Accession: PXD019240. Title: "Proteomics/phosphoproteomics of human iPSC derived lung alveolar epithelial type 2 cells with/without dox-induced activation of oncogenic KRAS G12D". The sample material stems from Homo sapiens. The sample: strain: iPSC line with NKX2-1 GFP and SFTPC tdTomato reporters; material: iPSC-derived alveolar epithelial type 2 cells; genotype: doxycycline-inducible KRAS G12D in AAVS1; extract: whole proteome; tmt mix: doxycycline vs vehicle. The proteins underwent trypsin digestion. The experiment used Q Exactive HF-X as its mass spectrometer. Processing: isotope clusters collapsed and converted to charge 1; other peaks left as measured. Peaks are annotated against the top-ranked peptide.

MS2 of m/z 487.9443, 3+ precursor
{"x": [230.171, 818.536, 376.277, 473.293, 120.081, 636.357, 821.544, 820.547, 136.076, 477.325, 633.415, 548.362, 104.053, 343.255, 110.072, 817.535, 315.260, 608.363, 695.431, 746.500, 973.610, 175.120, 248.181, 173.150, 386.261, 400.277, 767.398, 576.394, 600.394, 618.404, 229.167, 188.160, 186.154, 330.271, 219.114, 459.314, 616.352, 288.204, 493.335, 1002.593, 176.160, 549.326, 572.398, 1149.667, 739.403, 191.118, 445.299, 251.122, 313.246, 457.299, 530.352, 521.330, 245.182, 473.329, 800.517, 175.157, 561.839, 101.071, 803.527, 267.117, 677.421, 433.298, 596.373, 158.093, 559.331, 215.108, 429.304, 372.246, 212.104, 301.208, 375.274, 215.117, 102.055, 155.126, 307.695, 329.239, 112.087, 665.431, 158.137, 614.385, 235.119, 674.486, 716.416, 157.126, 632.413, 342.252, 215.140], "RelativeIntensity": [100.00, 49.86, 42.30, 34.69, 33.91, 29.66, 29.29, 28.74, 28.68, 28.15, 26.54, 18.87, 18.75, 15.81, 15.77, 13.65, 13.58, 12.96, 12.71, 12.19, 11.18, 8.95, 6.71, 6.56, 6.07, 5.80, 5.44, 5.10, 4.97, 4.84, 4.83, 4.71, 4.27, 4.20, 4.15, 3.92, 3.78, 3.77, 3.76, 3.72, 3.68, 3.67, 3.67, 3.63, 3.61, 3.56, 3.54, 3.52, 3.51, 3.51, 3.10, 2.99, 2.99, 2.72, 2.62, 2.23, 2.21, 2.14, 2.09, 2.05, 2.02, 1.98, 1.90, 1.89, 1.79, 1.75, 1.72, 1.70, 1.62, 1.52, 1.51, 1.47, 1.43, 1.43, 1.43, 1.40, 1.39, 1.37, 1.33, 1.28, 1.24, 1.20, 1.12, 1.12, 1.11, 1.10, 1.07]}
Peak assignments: {"immonium M": 104.05, "immonium F": 120.08, "immonium Y": 136.08, "intact tag": 230.17, "y1": 376.28, "a2": 445.30, "y2-H2O": 459.31, "b2": 473.29, "y2": 477.33, "y3-H2O": 530.35, "y3": 548.36, "a3": 608.36, "b3": 636.36, "y4-H2O": 677.42, "y4": 695.43, "a4": 739.40, "b4": 767.40}
Best hit: DK[TMT6plex]YMFATK[TMT6plex] (high, 99%)
Modifications: a TMT 6/10/11-plex tag on K2 and a TMT 6/10/11-plex tag on K8 | Elemental formula: C62[13C]8H110N12[15N]2O17S | Calculated monoisotopic mass: 1460.8103 Da | Share of listed intensity explained: 49% | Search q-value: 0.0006 | Protein match: Sortilin-related receptor (SORL1, Q92673) | Position in protein: 304-311 | Observed mass: 1460.811 Da